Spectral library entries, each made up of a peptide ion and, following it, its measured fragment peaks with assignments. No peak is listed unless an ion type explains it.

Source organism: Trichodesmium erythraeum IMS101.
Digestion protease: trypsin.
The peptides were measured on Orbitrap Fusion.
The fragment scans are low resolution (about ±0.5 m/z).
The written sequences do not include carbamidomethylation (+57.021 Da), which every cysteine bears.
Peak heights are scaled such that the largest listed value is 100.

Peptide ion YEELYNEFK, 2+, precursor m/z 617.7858
- 265.28 | 100 (a2)
- 293.25 | 38 (b2)
- 405.31 | 17 (y3-H2O)
- 407.23 | 21 (y6(2+))
- 422.19 | 16 (b3)
- 423.25 | 15 (y3)
- 519.19 | 3 (y4-H2O)
- 520.24 | 19 (y4-NH3)
- 521.24 | 4 (y4-NH3 13C)
- 536.24 | 4 (y8(2+))
- 537.24 | 35 (y4)
- 538.25 | 8 (y4 13C)
- 683.26 | 5 (y5-NH3)
- 700.31 | 46 (y5)
- 701.28 | 13 (y5 13C)
- 796.30 | 3 (y6-NH3)
- 813.39 | 28 (y6)
- 814.33 | 11 (y6 13C)
- 924.36 | 11 (b7-NH3)
- 942.40 | 40 (y7)
- 943.34 | 17 (y7 13C)
- 1053.39 | 6 (y8-H2O)
- 1071.41 | 17 (y8 or b8-NH3)
Estimated confidence: confident, 99%

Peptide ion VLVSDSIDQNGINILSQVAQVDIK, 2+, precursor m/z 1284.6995
- 147.05 | 22 (y1)
- 185.10 | 27 (a2)
- 213.07 | 77 (b2)
- 260.09 | 59 (y2)
- 312.09 | 22 (b3)
- 357.04 | 27 (y3-H2O)
- 375.12 | 69 (y3)
- 474.20 | 37 (y4)
- 583.28 | 41 (b6-H2O)
- 585.23 | 64 (y5-NH3)
- 601.20 | 21 (b6)
- 602.25 | 59 (y5)
- 655.25 | 28 (y6-H2O or y12-H2O(2+))
- 664.53 | 23 (y12(2+))
- 673.26 | 100 (y6)
- 696.31 | 29 (b7-H2O)
- 772.38 | 21 (y7)
- 987.45 | 84 (y9)
- 1100.49 | 80 (y10)
- 1101.54 | 20 (y10 13C)
- 1327.80 | 27 (y12)
- 1328.63 | 21 (y12 13C)
Estimated confidence: confident, 99%

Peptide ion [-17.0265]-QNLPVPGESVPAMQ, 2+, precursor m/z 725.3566
- 147.06 | 47 (y1)
- 226.01 | 15 (b2)
- 261.06 | 21 (y2-NH3)
- 278.08 | 49 (y2)
- 339.06 | 37 (b3)
- 408.15 | 16 (a4)
- 436.02 | 32 (b4)
- 446.12 | 100 (y4)
- 447.03 | 20 (y4 13C)
- 507.21 | 14 (a5)
- 518.11 | 16 (b5-NH3)
- 535.25 | 16 (b5)
- 615.24 | 15 (b6-NH3 or y6-NH3)
Estimated confidence: confident, 99%

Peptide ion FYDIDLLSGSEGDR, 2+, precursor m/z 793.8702
- 136.03 | 34 (immonium Y)
- 175.11 | 24 (y1)
- 283.10 | 71 (a2)
- 311.13 | 22 (b2)
- 330.13 | 7 (y3-NH3)
- 347.12 | 19 (y3)
- 354.11 | 4 (y7(2+))
- 426.11 | 70 (b3)
- 427.10 | 12 (b3 13C)
- 476.19 | 5 (y4)
- 511.20 | 6 (a4)
- 539.18 | 5 (b4)
- 563.16 | 8 (y5)
- 603.19 | 6 (y6-NH3)
- 620.21 | 39 (y6)
- 621.18 | 8 (y6 13C)
- 636.23 | 3 (b5-H2O)
- 654.23 | 7 (b5)
- 689.22 | 4 (y7-H2O)
- 690.16 | 6 (y7-NH3)
- 707.24 | 100 (y7)
- 708.23 | 23 (y7 13C)
- 767.28 | 3 (b6)
- 802.32 | 5 (y8-H2O)
- 820.31 | 79 (y8)
- 821.27 | 24 (y8 13C)
- 915.38 | 3 (y9-H2O)
- 933.37 | 56 (y9)
- 934.36 | 18 (y9 13C)
- 1030.38 | 5 (y10-H2O)
- 1031.38 | 5 (y10-NH3)
- 1048.39 | 92 (y10)
- 1049.36 | 30 (y10 13C)
- 1161.50 | 27 (y11)
- 1162.47 | 11 (y11 13C)
- 1276.48 | 50 (y12)
- 1277.47 | 23 (y12 13C)
- 1439.48 | 3 (y13)
Estimated confidence: confident, 99%

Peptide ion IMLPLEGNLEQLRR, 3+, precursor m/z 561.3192
- 175.07 | 35 (y1)
- 217.07 | 41 (a2)
- 245.02 | 26 (b2)
- 330.10 | 24 (a3)
- 358.06 | 44 (b3)
- 493.16 | 24 (y8(2+))
- 557.71 | 16 (y9(2+))
- 614.31 | 25 (y10(2+))
- 662.77 | 100 (y11(2+))
- 679.21 | 26 (b6-H2O)
- 684.31 | 16 (y5-NH3)
- 719.32 | 73 (y12(2+))
- 784.84 | 17 (y13(2+))
Estimated confidence: confident, 99%